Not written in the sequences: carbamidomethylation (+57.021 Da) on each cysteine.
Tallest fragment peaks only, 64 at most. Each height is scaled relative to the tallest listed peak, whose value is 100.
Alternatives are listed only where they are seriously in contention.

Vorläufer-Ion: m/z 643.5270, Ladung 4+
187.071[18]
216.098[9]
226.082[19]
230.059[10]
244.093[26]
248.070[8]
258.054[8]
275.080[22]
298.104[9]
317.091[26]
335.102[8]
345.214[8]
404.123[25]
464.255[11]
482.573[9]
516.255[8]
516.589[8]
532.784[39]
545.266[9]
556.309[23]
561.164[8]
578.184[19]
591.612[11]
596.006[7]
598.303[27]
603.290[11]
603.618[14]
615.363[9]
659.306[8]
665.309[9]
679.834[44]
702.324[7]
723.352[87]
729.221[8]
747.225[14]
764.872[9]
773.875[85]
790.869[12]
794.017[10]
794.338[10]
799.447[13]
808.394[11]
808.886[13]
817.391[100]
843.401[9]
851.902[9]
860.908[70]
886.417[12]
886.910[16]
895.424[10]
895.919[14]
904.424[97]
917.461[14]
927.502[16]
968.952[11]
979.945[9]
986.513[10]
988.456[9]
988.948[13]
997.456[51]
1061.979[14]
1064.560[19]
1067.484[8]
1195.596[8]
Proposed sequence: SSCNEGESSSTSYMHQRSPGGPTK
Estimated confidence: confident, 99%
Alternatives: none close
Mods: only the fixed ones; Molecular formula: C101H159N33O42S2; Monoisotopic mass: 2570.0762 Da; Explained intensity: 85%; Protein: MAX gene-associated protein (MGA, Q8IWI9); Residues: 1311-1334; Taxon: Homo sapiens; Neutral mass: 2570.079 Da; Order not shown by the fragments: S1-C3, R17-S18, P19-G21, P22-K24
Peak identities:
* 187.071 = EG internal
* 216.098 = NE-CO internal
* 226.082 = NE-H2O internal
* 230.059 = SC-H2O internal
* 244.093 = NE internal
* 248.070 = SC internal
* 275.080 = CN internal
* 317.091 = b3-H2O
* 335.102 = b3
* 345.214 = y3
* 404.123 = CNE internal
* 464.255 = y9 2+
* 482.573 = y13 3+
* 516.255 = y14 3+
* 516.589 = y14 3+ isotope
* 532.784 = y10 2+
* 545.266 = y15 3+
* 556.309 = y6
* 561.164 = b5-NH3
* 578.184 = b5
* 598.303 = y11 2+
* 603.290 = y17 3+
* 665.309 = y19 3+
* 679.834 = y12 2+
* 723.352 = y13 2+
* 747.225 = b7-NH3
* 764.872 = y14-H2O 2+
* 773.875 = y14 2+
* 799.447 = y8
* 808.394 = y15-H2O 2+
* 808.886 = y15-NH3 2+
* 817.391 = y15 2+
* 851.902 = y16-H2O 2+
* 860.908 = y16 2+
* 895.424 = y17-H2O 2+
* 895.919 = y17-NH3 2+
* 904.424 = y17 2+
* 927.502 = y9
* 968.952 = y18 2+
* 988.456 = y19-H2O 2+
* 988.948 = y19-NH3 2+
* 997.456 = y19 2+
* 1061.979 = y20 2+
* 1064.560 = y10
* 1195.596 = y11

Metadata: Species sampled: Homo sapiens. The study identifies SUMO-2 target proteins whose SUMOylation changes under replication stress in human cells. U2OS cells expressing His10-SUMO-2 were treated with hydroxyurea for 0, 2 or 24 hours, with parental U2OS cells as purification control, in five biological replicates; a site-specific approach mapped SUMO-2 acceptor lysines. The sample: strain: U2OS; treatment: hydroxyurea; time: 24 h; extract: His10-SUMO-2 conjugate purification (denaturing). Cleaved with trypsin. The data were collected using HCD fragmentation.